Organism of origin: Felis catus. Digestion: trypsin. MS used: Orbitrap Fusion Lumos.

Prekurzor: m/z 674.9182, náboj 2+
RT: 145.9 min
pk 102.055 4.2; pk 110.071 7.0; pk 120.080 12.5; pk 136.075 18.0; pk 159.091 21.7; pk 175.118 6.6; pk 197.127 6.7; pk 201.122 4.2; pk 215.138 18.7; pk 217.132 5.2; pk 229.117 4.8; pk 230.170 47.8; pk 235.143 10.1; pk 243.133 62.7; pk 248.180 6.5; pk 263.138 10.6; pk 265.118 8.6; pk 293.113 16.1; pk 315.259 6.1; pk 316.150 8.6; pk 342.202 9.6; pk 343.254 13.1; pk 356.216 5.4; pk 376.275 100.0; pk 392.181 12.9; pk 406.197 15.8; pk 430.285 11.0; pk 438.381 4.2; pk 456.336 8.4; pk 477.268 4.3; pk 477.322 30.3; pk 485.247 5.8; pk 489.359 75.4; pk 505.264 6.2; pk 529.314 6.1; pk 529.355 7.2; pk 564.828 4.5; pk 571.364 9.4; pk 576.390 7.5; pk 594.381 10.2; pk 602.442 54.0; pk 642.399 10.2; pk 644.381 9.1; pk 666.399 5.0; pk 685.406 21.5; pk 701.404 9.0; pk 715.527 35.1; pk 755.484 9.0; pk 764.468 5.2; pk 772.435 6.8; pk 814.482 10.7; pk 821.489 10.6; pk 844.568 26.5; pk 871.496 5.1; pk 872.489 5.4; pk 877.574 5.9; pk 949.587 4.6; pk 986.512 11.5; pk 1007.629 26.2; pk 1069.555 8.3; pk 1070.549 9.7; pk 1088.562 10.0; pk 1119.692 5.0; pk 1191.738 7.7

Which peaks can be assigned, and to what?
376.275 y1, 489.359 y2, 602.442 y3, 715.527 y4, 844.568 y5, 1007.629 y6, 243.133 b2, 342.202 b3, 505.264 b4, 215.138 a2, 477.268 a4, 666.399 prec-NH3^2, 201.122 int(EV-CO), 229.117 int(EV), 235.143 int(VY-CO), 263.138 int(VY), 265.118 int(YE-CO), 293.113 int(YE), 356.216 int(ELL), 392.181 int(EVY), 406.197 int(YEL), 102.055 Imm-E, 136.075 Imm-Y, 230.170 tag ion

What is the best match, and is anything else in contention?
#1 LEVYELLLK[+229.1629]	0.99